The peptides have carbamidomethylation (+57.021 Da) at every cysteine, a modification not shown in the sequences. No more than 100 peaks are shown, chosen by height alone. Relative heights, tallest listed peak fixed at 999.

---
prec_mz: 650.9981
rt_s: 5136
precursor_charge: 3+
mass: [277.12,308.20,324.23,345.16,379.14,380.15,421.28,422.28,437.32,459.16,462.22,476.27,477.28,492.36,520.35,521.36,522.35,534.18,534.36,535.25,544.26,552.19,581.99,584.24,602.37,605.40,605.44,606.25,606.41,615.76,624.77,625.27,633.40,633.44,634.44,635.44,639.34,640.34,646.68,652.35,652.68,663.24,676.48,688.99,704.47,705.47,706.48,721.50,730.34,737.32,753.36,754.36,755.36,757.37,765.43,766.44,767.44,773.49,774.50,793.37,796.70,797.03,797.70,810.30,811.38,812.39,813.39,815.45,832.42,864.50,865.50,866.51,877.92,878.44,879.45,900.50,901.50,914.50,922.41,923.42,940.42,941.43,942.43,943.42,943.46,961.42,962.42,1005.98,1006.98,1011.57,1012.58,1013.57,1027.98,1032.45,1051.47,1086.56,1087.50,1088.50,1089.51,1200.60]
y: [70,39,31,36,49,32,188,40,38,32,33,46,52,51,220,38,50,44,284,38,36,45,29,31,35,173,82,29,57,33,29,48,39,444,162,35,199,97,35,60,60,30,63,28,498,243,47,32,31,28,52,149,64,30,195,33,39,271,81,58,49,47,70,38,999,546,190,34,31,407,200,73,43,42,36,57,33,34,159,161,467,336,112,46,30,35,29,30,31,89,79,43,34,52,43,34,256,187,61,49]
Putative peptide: VPPLIIACFEGDYDTIK, probability 99%
Formula: C90H139N19O27S | Precursor mass error: -4.3 ppm | Cleavages seen: 9 of 16 | Order not fixed by the main ion series: V1-I5, D14-K17
Fragment ions: y7 (811.38) | y7 M+1 (812.39) | b7 (704.47) | y8 (940.42) | b6 (633.44) | b8 (864.50) | y8 M+1 (941.43) | internal-PPLII (534.36) | y9 (1087.50) | b7 M+1 (705.47) | b5 (520.35) | b8 M+1 (865.50) | y5 (639.34) | y7 M+2 (813.39) | internal-PPLI (421.28) | y9 M+1 (1088.50) | internal-PPLIIA (605.40) | b6 M+1 (634.44) | y8-H2O M+1 (923.42) | y8-H2O (922.41) | y6 (754.36) | y8 M+2 (942.43) | y5 M+1 (640.34) | b9 (1011.57) | a6 (605.44) | b9 M+1 (1012.58) | b8 M+2 (866.51) | internal-FE (277.12) | y6 M+1 (755.36) | a7 (676.48) | y9 M+2 (1089.51) | y7-H2O (793.37) | internal-PPLIIA M+1 (606.41) | a5 (492.36) | internal-ACF (379.14) | b7 M+2 (706.48) | y8 M+3 (943.42) | y4 (476.27) | internal-PPL (308.20) | y9-H2O(2+) (535.25) | b5 M+1 (521.36) | internal-IAC (345.16) | y10-NH3(2+) (615.76) | internal-YDT (380.15) | internal-PLI (324.23)

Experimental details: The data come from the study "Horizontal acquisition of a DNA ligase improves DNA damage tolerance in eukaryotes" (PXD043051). Species of origin: Adineta vaga. The sample: material: whole animal soluble protein extract. Protein digestion was performed with trypsin. Measured on timsTOF Pro.